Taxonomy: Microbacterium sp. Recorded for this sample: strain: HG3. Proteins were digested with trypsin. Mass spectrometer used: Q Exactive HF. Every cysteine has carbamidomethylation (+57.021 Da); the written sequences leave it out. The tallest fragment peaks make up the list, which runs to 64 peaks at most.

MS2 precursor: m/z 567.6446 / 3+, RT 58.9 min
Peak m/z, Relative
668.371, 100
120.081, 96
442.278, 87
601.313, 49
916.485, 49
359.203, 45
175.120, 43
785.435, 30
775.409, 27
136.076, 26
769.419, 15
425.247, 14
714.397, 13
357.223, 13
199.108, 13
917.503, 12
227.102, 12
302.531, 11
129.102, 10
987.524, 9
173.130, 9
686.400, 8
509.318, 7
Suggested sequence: SRIPM(ox)IAFTPEPGIR
P(correct): 0.99
Not ruled out: none found
Precursor mass error: +2.4 ppm
Matched intensity: 79%
Bonds covered: 8 of 14
Order not shown by the fragments: S1-I3, P4-M5, P10-E11, P12-I14
Annotated peaks:
ion	m/z
immonium F	120.08
y1	175.12
internal TP	199.11
internal PE	227.10
b3	357.22
y4-17	425.25
y4	442.28
b5	601.31
y6	668.37
a6	686.40
b6	714.40
y7	769.42
b7	785.44
y8	916.49
y9	987.52